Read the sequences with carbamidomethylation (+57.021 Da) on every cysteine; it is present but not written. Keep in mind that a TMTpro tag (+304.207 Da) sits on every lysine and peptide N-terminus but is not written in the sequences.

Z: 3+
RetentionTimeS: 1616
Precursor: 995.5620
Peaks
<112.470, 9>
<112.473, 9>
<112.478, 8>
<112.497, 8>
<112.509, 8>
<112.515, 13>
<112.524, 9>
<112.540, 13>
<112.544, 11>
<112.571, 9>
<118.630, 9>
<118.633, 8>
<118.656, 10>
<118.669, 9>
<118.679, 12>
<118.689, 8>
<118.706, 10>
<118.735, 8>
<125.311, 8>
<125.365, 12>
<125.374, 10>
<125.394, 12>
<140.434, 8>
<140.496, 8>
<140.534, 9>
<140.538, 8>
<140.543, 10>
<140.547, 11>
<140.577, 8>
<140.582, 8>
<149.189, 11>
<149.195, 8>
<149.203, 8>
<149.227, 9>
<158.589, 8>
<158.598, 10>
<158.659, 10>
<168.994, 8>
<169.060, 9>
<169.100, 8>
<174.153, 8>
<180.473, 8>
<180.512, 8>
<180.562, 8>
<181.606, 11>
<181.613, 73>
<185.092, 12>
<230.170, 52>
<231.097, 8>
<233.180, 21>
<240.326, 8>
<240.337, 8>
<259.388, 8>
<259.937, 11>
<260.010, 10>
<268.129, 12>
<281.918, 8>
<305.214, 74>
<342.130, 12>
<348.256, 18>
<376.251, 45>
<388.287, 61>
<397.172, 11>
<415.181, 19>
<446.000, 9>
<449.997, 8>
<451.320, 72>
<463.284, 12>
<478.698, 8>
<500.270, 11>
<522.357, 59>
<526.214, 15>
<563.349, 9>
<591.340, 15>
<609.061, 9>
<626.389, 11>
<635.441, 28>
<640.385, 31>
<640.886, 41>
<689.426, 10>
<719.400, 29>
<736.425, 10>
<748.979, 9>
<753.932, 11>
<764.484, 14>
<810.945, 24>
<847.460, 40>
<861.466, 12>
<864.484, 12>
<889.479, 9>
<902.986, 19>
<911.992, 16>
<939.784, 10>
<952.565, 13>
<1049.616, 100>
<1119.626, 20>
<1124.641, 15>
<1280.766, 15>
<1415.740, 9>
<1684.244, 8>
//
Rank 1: ASQQQKPEDTTIPSTELAK
Match confidence: secure
Alternatives: none found
PTMs: only the fixed ones | Calculated mass: 2983.6648 Da | Mass error: -0.2 ppm | Matched intensity: 45% | Backbone bonds with an ion: 15 of 18 | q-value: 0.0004
Fragment ions: y1 (451.32) | y2 (522.36) | y3 (635.44) | y4 (764.48) | y6 (952.57) | y7 (1049.62) | b1 (376.25) | b2 (463.28) | b3 (591.34) | b4 (719.40) | b5 (847.46) | b6 2+ (640.39) | b9 2+ (810.95) | b10 2+ (861.47) | b11 2+ (911.99) | y15-H2O 2+ (1124.64) | b11-H2O 2+ (902.99) | a1 (348.26) | a3 (563.35) | internal PED (342.13) | internal PSTE (415.18) | internal QQK (689.43) | intact tag (305.21) | b6 2+ isotope (640.89)

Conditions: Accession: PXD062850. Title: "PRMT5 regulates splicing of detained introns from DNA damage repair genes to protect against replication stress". Derived from Homo sapiens. Recorded for this sample: material: Merkel cell carcinoma cells. Protease used: trypsin. The fragmentation method was HCD, and the measurements were made on Orbitrap Eclipse.